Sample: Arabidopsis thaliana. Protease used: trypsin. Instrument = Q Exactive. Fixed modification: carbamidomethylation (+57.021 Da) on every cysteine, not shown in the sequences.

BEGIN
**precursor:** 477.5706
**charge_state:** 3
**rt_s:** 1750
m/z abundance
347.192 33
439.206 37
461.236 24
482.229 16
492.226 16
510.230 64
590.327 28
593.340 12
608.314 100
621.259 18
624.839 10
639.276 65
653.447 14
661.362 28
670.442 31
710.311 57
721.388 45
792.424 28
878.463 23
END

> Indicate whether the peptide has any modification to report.
Negative.

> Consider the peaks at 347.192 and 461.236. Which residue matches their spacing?
The spacing of 114.044 matches asparagine (N), whose residue mass is 114.043.

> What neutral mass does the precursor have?
1429.690 Da. Working: subtract the proton mass 1.00728 from the m/z, then multiply by 3.

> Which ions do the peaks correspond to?
347.192: y3 +AEK; 461.236: y4 +N; 721.388: y6 +LF; 792.424: y7 +A; 510.230: b5; 639.276: b6 +E; 710.311: b7 +A; 492.226: b5-H2O; 621.259: b6-H2O

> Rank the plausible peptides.
HTEAAEALFNAEK (secure)

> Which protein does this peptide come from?
Alpha-glucan phosphorylase 1 (PHS1, Q9LIB2), residues 333 to 345 (not unique: other genes encoding it, 4).

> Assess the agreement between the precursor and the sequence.
That is an error of +4.3 ppm, since the calculated m/z is 477.5685.

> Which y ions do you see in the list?
y3, y4, y6 and y7.

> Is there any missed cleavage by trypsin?
No missed sites.